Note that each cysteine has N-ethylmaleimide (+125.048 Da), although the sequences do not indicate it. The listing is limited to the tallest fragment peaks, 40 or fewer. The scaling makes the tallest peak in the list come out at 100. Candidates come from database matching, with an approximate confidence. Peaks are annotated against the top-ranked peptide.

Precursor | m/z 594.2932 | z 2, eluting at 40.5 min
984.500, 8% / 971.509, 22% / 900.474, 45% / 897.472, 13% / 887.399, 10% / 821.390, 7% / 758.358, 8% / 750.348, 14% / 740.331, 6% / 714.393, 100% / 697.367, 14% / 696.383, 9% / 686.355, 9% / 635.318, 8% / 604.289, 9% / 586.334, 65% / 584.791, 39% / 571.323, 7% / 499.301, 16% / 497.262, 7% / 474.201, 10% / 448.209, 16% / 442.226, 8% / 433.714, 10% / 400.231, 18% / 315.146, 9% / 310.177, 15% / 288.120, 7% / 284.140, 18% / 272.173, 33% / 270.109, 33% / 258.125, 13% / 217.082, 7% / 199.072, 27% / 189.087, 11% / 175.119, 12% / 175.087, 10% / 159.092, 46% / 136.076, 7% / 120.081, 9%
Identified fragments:
m/z 175.119: y1+
m/z 272.173: y2+
m/z 400.231: y3+
m/z 499.301: y4+
m/z 586.334: y5+
m/z 714.393: y6+
m/z 900.474: y7+
m/z 971.509: y8+
m/z 217.082: b2+
m/z 288.120: b3+
m/z 474.201: b4+
m/z 696.383: y6-H2O+
m/z 697.367: y6-NH3+
m/z 442.226: y7-NH3++
m/z 199.072: b2-H2O+
m/z 270.109: b3-H2O+
m/z 189.087: a2+
m/z 258.125: int AW
m/z 315.146: int WQ
m/z 159.092: W immonium
Call: DTAWQSVQPR, probability 0.99
PTMs: none; Elemental formula: C51H78N16O17; Backbone bonds with an ion: 8 of 9; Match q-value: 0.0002; Precursor neutral mass: 1186.572 Da; Order taken from the database: D1-T2

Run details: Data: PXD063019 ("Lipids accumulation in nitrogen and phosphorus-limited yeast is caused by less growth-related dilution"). Species in the dataset: Yarrowia lipolytica and Rhodotorula toruloides. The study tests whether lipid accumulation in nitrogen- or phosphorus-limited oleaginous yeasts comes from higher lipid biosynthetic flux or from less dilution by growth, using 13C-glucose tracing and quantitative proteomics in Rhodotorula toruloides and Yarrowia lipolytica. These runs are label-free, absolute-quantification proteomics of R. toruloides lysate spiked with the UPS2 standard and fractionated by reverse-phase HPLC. Recorded for this sample: strain: IFO0880; material: cells; method: label-free data-dependent acquisition, Orbitrap Fusion Lumos. Digestion enzyme: trypsin. The peptide ions were fragmented by HCD.